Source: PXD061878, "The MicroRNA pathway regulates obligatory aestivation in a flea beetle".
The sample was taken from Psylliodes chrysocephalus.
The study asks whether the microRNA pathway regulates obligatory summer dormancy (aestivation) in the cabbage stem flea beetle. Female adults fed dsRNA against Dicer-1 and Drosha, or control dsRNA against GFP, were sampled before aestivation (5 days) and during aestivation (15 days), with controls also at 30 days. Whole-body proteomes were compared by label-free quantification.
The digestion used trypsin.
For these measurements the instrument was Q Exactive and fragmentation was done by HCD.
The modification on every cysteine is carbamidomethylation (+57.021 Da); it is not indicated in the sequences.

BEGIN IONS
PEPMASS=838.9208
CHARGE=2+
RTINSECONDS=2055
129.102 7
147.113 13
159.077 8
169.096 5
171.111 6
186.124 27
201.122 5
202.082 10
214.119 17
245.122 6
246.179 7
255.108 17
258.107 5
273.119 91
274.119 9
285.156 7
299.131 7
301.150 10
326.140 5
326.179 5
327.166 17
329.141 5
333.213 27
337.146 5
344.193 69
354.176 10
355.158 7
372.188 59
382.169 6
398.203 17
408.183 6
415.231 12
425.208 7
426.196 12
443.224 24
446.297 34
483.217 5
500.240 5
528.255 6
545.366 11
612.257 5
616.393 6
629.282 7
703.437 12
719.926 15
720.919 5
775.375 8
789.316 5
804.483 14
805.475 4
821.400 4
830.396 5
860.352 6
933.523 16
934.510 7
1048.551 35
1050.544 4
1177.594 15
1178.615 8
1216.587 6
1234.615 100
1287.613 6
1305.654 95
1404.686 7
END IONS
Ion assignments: 129.102 y1-H2O, 147.113 y1, 159.077 b2, 171.111 int. VA, 186.124 int. NV-CO, 201.122 int. LS, 202.082 int. SN, 214.119 int. NV, 245.122 a3, 246.179 y2, 255.108 b3-H2O, 258.107 int. AGE, 273.119 b3, 285.156 int. NVA, 301.150 int. SNV, 333.213 y3, 344.193 a4, 354.176 b4-H2O, 355.158 b4-NH3, 372.188 b4, 415.231 a5, 426.196 b5-NH3, 443.224 b5, 446.297 y4, 483.217 b6-NH3, 545.366 y5, 612.257 b7-NH3, 703.437 y7, 804.483 y8, 933.523 y9, 1048.551 y10, 1177.594 y11, 1234.615 y12, 1305.654 y13
Proposed sequence: ASNVAGEDETSAVLSVK
Match confidence: high, 99%
Elemental formula: C69H117N19O29 | Share of listed intensity explained: 79% | Protein's organism: Psylliodes chrysocephalus | Measured neutral mass: 1675.827 Da